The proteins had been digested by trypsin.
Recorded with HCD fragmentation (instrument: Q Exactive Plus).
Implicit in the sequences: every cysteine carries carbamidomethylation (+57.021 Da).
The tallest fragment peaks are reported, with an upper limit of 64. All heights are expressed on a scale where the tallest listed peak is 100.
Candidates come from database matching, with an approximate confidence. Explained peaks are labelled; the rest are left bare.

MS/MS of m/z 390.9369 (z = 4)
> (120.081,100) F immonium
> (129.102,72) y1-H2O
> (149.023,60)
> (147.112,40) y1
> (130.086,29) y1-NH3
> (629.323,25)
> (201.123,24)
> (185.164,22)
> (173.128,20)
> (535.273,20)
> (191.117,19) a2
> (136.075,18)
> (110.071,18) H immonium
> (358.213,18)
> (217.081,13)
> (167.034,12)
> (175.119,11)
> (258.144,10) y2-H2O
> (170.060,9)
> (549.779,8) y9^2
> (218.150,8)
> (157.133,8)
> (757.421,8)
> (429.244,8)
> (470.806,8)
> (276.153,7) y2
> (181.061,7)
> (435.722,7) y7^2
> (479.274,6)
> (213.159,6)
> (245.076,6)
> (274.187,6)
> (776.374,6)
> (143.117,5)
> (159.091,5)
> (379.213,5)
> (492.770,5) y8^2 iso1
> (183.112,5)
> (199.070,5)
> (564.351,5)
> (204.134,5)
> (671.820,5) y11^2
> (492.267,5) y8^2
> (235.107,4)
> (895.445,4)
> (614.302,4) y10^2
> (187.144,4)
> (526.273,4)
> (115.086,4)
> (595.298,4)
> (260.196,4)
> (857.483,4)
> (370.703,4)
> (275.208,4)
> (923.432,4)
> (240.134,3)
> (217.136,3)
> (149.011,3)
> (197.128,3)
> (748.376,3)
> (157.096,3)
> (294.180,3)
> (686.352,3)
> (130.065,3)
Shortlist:
- AFDEDITREAHEK (99%)
Molecular formula: C66H101N19O25 | Monoisotopic mass: 1559.7216 Da | Error: -2.0 ppm | Bond coverage: 7 of 12 | Measured neutral mass: 1559.718 Da | Residues whose order the peaks leave open: A1-F2, T7-H11